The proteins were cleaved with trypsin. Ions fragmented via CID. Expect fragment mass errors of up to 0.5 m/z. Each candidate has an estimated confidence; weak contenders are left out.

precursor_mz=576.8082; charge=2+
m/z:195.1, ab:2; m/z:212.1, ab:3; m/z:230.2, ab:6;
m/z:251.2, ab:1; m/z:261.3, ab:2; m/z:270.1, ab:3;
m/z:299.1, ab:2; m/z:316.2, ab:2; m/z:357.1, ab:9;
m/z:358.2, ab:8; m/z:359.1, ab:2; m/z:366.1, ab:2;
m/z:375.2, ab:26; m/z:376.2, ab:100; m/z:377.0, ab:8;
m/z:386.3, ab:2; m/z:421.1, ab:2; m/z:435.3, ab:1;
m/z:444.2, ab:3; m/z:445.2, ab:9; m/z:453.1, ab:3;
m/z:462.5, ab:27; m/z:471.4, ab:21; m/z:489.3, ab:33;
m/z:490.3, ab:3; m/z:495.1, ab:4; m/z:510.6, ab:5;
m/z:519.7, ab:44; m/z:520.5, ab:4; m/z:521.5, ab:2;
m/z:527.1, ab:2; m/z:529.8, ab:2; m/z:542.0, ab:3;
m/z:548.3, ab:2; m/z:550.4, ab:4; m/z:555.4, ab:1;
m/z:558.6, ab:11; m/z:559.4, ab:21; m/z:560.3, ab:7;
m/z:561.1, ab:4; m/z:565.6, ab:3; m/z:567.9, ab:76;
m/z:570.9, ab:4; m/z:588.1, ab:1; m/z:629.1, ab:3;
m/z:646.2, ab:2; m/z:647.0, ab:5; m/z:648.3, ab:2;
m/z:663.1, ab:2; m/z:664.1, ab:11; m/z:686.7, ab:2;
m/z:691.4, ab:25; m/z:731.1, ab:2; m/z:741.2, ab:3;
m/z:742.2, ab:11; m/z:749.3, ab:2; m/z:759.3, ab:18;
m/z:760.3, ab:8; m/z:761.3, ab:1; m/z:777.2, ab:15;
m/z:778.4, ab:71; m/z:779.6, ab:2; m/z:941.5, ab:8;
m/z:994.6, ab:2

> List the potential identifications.
1) NPYSDSIK[TMT6plex] (prob. 99%)

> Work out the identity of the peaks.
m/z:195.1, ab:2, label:?; m/z:212.1, ab:3, label:b2; m/z:230.2, ab:6, label:?;
m/z:251.2, ab:1, label:?; m/z:261.3, ab:2, label:?; m/z:270.1, ab:3, label:?;
m/z:299.1, ab:2, label:?; m/z:316.2, ab:2, label:?; m/z:357.1, ab:9, label:b3-H2O;
m/z:358.2, ab:8, label:?; m/z:359.1, ab:2, label:?; m/z:366.1, ab:2, label:?;
m/z:375.2, ab:26, label:b3; m/z:376.2, ab:100, label:y1; m/z:377.0, ab:8, label:?;
m/z:386.3, ab:2, label:?; m/z:421.1, ab:2, label:?; m/z:435.3, ab:1, label:?;
m/z:444.2, ab:3, label:b4-H2O; m/z:445.2, ab:9, label:b4-NH3; m/z:453.1, ab:3, label:?;
m/z:462.5, ab:27, label:y6-H2O 2+ or b4; m/z:471.4, ab:21, label:y6 2+ or y2-H2O; m/z:489.3, ab:33, label:y2;
m/z:490.3, ab:3, label:y2 iso1; m/z:495.1, ab:4, label:?; m/z:510.6, ab:5, label:?;
m/z:519.7, ab:44, label:y7 2+; m/z:520.5, ab:4, label:?; m/z:521.5, ab:2, label:?;
m/z:527.1, ab:2, label:?; m/z:529.8, ab:2, label:?; m/z:542.0, ab:3, label:?;
m/z:548.3, ab:2, label:?; m/z:550.4, ab:4, label:?; m/z:555.4, ab:1, label:?;
m/z:558.6, ab:11, label:?; m/z:559.4, ab:21, label:?; m/z:560.3, ab:7, label:?;
m/z:561.1, ab:4, label:?; m/z:565.6, ab:3, label:?; m/z:567.9, ab:76, label:precursor-H2O 2+;
m/z:570.9, ab:4, label:?; m/z:588.1, ab:1, label:?; m/z:629.1, ab:3, label:?;
m/z:646.2, ab:2, label:b6-H2O; m/z:647.0, ab:5, label:?; m/z:648.3, ab:2, label:?;
m/z:663.1, ab:2, label:?; m/z:664.1, ab:11, label:b6; m/z:686.7, ab:2, label:?;
m/z:691.4, ab:25, label:y4; m/z:731.1, ab:2, label:?; m/z:741.2, ab:3, label:?;
m/z:742.2, ab:11, label:?; m/z:749.3, ab:2, label:?; m/z:759.3, ab:18, label:b7-H2O;
m/z:760.3, ab:8, label:?; m/z:761.3, ab:1, label:?; m/z:777.2, ab:15, label:b7;
m/z:778.4, ab:71, label:y5; m/z:779.6, ab:2, label:?; m/z:941.5, ab:8, label:y6;
m/z:994.6, ab:2, label:?